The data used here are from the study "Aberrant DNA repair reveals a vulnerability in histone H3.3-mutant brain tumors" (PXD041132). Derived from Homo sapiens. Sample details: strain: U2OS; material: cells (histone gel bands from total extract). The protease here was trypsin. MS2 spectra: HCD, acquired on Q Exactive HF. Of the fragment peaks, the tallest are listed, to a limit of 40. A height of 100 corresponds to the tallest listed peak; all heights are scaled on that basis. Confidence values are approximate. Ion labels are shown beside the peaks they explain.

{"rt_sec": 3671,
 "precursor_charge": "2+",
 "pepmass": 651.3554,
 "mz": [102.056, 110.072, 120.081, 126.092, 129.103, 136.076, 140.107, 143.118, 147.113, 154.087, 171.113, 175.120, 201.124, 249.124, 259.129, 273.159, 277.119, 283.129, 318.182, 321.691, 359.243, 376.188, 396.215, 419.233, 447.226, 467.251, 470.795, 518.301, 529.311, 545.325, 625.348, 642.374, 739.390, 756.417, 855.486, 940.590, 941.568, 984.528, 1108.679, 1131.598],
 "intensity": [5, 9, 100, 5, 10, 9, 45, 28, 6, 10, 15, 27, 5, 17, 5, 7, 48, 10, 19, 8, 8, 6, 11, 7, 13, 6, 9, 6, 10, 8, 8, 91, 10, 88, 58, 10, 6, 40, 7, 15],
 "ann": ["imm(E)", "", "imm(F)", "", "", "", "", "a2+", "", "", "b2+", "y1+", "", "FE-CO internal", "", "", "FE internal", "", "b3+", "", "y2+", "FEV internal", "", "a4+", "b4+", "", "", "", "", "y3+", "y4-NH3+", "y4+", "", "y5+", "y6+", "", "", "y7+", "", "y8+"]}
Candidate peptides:
1) GLFEVNPWK[+56.0262]R | 90%
Modified residues: propionylation on K9
Molecular formula: C62H92N16O15
Calculated monoisotopic mass: 1300.6928 Da
Explained intensity: 75%
Backbone bonds with an ion: 8 of 9
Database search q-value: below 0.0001
Organism: Homo sapiens
Measured neutral mass: 1300.696 Da
Order not fixed by the main ion series: G1-L2